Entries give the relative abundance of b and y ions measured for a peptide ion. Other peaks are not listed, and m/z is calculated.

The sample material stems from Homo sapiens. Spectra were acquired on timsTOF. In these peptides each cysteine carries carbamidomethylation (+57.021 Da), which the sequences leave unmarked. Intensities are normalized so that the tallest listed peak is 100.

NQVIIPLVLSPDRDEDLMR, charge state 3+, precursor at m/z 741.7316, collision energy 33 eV
243.109 46 b2
342.177 60 b3
419.243 44 y3
455.261 83 b4
534.270 36 y4
568.345 49 b5
617.280 39 y10 2+
663.313 58 y5
673.822 40 y11 2+
778.482 25 b7
828.425 100 y14 2+
884.967 62 y15 2+
941.509 64 y16 2+
990.635 27 b9
991.043 58 y17 2+
1025.038 58 b18 2+
1146.521 10 y9

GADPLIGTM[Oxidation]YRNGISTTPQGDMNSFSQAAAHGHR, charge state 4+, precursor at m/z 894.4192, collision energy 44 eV
244.093 100 b3
341.146 37 b4
360.188 10 y7 2+
454.230 9 b5
541.268 19 y10 2+
567.314 19 b6
577.295 12 y5
596.295 7 b11 2+
624.335 15 b7
648.332 17 y6
653.316 7 b12 2+
707.326 11 y13 2+
719.370 10 y7
725.383 12 b8
781.885 19 b15 2+
847.428 6 y8
882.933 8 b17 2+
1081.529 5 y10
1191.583 7 b11
1270.594 4 y24 2+
1321.105 5 b25 2+
1562.763 12 b15

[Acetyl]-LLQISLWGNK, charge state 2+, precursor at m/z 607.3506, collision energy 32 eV
261.156 42 y2
269.186 53 b2
318.177 52 y3
397.245 36 b3
504.257 45 y4
510.329 31 b4
617.341 39 y5
704.373 85 y6
710.445 21 b6
817.457 64 y7
896.524 28 b7
945.515 100 y8
1058.599 24 y9